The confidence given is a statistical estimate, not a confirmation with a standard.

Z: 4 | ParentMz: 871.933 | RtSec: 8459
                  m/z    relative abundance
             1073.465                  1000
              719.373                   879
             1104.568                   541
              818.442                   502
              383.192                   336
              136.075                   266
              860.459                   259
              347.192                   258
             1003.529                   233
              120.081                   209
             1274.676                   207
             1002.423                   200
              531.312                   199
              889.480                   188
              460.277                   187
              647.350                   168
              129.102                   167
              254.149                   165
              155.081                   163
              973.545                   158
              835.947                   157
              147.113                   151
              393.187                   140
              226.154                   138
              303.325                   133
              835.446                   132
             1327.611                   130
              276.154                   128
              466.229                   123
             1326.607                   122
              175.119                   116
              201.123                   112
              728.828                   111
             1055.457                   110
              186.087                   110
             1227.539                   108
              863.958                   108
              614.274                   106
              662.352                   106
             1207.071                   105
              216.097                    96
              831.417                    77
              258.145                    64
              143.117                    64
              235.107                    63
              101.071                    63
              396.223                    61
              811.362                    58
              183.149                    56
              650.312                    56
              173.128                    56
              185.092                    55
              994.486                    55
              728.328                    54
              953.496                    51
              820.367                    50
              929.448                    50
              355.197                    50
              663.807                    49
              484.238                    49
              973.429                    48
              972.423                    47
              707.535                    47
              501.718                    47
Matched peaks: 147.11 [y1], 276.15 [y2], 347.19 [y3], 460.28 [y4], 531.31 [y5], 662.35 [y6], 719.37 [y7], 818.44 [y8], 889.48 [y9], 1003.53 [y10], 1104.57 [y11], 1274.68 [y13], 835.45 [y17^2], 863.96 [y18^2], 393.19 [b4], 1002.42 [b9], 501.72 [b9^2], 1073.47 [b10], 1227.54 [b12], 614.27 [b12^2], 1326.61 [b13], 663.81 [b13^2], 728.33 [b14^2], 129.10 [y1-H2O], 258.15 [y2-H2O], 1055.46 [b10-H2O], 820.37 [b16-H2O^2], 155.08 [internal PG], 186.09 [internal GQ], 216.10 [internal TN], 235.11 [internal YA], 254.15 [internal PGV], 383.19 [internal PGVE], 396.22 [internal PLGQ], 484.24 [internal PGVET], 101.07 [immonium Q], 136.08 [immonium Y], 835.95 [y17^2 iso1], 1327.61 [b13 iso1]
Candidates, best first: {"TPGHPEYGYAPGVETTTGPLGQGITNAVGMAIAEK": 0.99}
Molecular formula: C153H238N40O51S | Calculated mass: 3483.6980 Da | Explained intensity: 76% | Bonds covered: 20 of 34 | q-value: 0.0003 | Observed mass: 3483.703 Da | Stretches of unproven order: T1-H4, P5-Y9, P11-G12, P19-Q22, G23-I24

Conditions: Experimental condition: organism: microbial mat metagenome (Epsilon- and Gammaproteobacteria); material: filamentous microbial biofilm; setting: shallow-water marine gas vent, about 3 m depth; extract: total protein, Laemmli buffer and urea, in-gel trypsin digest; method: label-free nanoLC-MS/MS, C18, Q Exactive HF, data-dependent acquisition. The proteins underwent trypsin digestion.